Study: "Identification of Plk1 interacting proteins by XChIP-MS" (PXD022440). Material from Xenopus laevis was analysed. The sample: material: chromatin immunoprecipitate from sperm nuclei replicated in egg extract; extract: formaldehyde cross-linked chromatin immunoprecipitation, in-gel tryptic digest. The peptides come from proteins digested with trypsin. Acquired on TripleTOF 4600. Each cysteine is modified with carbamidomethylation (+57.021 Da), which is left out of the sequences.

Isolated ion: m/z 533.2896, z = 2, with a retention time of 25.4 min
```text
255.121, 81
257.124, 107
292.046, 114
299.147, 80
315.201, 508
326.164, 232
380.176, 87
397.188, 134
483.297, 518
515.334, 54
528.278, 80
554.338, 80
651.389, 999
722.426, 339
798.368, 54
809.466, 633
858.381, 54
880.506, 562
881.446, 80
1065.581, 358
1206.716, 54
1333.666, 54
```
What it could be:
1. NAASAPAPAPAK 99%
Elemental formula: C46H76N14O15
Calculated mass: 1064.5615 Da
Precursor error: +3.0 ppm
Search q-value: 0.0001
Protein's organism: Xenopus laevis
Measured neutral mass: 1064.565 Da
Ion assignments: b3+ (257.124); y3+ (315.201); b5-H2O+ (397.188); y5+ (483.297); y6+ (554.338); y7+ (651.389); y8+ (722.426); y9+ (809.466); y10+ (880.506); precursor+ (1065.581)